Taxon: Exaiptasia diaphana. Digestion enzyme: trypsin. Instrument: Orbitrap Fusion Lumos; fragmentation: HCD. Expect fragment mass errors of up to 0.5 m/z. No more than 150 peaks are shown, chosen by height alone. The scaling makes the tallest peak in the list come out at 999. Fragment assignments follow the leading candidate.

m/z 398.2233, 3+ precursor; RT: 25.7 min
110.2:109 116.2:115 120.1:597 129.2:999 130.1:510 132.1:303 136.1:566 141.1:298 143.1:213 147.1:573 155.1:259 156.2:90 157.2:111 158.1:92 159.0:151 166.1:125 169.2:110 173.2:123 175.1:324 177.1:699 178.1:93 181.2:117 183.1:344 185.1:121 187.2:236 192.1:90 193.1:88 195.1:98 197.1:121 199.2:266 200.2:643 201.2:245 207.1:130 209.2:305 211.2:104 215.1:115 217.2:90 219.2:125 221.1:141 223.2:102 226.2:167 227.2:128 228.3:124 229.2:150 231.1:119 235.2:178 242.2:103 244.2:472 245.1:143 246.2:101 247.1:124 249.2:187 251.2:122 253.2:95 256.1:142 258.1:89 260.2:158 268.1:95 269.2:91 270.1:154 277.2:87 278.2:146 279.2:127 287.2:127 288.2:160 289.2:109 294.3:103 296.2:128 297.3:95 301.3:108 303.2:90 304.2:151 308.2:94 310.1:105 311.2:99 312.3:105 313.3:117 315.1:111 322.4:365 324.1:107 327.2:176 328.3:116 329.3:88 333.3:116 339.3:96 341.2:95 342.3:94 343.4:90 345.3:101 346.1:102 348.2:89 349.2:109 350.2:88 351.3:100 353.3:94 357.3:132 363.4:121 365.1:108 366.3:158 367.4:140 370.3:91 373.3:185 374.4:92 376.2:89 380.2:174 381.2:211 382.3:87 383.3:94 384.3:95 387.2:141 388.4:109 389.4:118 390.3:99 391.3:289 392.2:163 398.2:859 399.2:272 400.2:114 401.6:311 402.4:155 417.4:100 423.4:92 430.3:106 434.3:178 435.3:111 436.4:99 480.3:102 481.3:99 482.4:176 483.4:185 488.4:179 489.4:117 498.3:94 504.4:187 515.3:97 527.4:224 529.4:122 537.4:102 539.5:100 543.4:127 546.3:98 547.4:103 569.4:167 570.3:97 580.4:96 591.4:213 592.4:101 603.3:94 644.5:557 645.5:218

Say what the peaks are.
147.1 y1, 260.2 y2, 373.3 y3, 488.4 y4, 391.3 b3, 129.2 y1-H2O, 200.2 a2, 136.1 imm. Y

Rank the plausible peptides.
- NIYADKDIIK [0.99]

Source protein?
VWFA domain-containing protein (A0A913YF47), residues 126 to 135.

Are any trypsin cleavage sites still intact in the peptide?
Uncut after K6; total 1.